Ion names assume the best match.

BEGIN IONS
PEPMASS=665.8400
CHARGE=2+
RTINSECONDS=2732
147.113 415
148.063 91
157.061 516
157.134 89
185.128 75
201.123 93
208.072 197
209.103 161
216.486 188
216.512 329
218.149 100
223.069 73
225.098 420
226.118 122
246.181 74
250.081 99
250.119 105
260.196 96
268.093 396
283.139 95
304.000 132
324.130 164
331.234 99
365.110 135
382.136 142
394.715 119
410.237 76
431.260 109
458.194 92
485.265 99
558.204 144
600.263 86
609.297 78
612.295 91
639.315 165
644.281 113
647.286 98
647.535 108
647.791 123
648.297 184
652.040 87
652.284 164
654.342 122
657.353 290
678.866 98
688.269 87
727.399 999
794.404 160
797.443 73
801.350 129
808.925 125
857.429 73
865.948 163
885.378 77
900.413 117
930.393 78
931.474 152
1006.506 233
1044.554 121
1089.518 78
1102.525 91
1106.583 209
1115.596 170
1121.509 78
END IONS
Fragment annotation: 260.196: y2, 431.260: y4, 1106.583: y10, 225.098: b2, 688.269: b6, 801.350: b7, 900.413: b8
Best match: SHGQDYLVGNKL [0.70]
Observed mass: 1329.665 Da

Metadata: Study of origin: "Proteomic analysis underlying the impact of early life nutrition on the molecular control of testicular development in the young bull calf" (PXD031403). The sample is from Bos taurus. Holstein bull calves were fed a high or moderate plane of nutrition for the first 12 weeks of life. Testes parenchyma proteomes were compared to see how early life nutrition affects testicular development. Recorded for this sample: material: testes parenchyma. Proteolysis was carried out with trypsin. Peptides were fragmented with HCD and the spectra were recorded on Q Exactive.